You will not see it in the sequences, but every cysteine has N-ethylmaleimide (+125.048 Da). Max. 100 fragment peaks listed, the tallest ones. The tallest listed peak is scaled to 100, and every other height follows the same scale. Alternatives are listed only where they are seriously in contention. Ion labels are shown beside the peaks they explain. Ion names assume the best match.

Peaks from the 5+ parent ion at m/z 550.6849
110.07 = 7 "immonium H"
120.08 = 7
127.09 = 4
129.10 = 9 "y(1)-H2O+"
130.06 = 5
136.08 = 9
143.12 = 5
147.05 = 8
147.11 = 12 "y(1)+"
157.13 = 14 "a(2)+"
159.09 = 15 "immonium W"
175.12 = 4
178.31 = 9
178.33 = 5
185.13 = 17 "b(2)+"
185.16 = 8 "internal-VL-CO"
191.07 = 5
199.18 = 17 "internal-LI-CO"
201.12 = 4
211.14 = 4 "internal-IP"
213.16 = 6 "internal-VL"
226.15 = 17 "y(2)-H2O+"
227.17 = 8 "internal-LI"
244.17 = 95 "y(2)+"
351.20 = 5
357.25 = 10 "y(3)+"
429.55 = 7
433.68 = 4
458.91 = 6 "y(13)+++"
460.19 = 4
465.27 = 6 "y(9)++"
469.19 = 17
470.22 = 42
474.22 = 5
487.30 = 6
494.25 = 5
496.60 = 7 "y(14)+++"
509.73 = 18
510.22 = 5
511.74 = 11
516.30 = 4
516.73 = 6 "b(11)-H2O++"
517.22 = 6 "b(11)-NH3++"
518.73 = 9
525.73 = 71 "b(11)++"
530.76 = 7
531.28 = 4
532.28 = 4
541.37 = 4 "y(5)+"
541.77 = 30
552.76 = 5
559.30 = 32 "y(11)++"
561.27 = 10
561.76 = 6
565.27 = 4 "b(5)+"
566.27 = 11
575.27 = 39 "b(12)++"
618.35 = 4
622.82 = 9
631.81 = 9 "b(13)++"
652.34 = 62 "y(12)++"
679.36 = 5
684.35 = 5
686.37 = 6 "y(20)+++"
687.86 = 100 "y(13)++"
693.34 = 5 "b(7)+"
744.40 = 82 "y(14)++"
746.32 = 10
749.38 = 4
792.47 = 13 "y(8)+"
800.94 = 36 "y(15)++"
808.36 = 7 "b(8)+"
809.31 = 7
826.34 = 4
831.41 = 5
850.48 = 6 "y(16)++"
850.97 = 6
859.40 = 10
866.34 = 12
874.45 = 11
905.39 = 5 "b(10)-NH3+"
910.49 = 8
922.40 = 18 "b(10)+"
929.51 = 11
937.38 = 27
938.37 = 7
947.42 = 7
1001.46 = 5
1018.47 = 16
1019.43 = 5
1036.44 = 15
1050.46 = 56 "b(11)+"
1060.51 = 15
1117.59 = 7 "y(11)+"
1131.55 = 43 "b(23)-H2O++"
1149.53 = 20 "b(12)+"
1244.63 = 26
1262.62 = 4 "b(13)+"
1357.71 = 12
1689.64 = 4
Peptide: IAENHGADGGQVLIAWGMHGGHAIIPK
P(correct): 0.99
Calculated monoisotopic mass: 2748.3918 Da; Mass error: -1.4 ppm; Share of listed intensity explained: 63%; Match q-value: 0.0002; From protein: Xylose reductase (FGENESH: predicted gene_11.74, A0A0K3CLY8); Position in protein: 235-261; Taxon: Rhodotorula toruloides

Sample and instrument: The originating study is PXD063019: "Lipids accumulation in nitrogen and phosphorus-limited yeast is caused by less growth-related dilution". The study covers Yarrowia lipolytica and Rhodotorula toruloides. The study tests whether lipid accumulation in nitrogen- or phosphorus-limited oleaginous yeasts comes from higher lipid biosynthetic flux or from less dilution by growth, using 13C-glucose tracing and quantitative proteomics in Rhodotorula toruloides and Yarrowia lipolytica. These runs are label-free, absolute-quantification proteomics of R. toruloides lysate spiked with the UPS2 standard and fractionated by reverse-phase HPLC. Conditions of this sample: strain: IFO0880; material: cells; method: label-free data-dependent acquisition, Orbitrap Fusion Lumos. Enzyme used for proteolysis: trypsin. Fragmentation | HCD.